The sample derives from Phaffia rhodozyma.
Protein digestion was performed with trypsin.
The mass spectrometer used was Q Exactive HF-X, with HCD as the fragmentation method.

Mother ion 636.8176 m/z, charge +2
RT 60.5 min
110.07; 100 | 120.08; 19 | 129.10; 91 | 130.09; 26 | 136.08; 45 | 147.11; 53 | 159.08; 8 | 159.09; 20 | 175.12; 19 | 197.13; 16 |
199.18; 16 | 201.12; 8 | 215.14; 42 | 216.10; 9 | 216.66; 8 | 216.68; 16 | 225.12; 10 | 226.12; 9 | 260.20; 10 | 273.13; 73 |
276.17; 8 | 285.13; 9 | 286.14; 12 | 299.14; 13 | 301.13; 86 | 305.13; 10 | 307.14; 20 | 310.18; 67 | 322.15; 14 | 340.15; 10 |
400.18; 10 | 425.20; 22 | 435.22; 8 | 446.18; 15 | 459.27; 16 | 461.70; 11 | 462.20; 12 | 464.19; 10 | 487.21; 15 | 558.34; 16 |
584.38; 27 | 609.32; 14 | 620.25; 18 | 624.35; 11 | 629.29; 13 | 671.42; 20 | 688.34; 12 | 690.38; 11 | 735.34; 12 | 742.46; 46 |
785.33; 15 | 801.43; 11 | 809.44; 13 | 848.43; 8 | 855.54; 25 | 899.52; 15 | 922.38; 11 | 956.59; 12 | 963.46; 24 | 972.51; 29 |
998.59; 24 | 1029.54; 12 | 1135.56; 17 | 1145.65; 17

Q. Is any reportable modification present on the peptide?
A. The answer is no.

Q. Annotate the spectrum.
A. [(110.07, "immonium H"), (129.10, "y1-H2O+"), (301.13, "b2+"), (273.13, "a2+"), (310.18, "y2+"), (147.11, "y1+"), (136.08, "immonium Y"), (972.51, "y8+"), (130.09, "y1-NH3+"), (963.46, "b8+"), (425.20, "y3+"), (1135.56, "y9+"), (446.18, "b3-H2O+"), (609.32, "y5+"), (809.44, "y7+"), (735.34, "b6+"), (464.19, "b3+"), (201.12, "SI internal"), (435.22, "YSIA internal"), (848.43, "b7+")]

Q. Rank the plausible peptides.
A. HYYSIAIDYK (secure)
Further peaks fit a co-eluting peptide: KFVESVPQVLK/2 at m/z 637.38, with y2+ 260.20, b2+ 276.17, y5+ 584.38, b6+ 690.38, y8+ 899.52, y9+ 998.59, y10+ 1145.65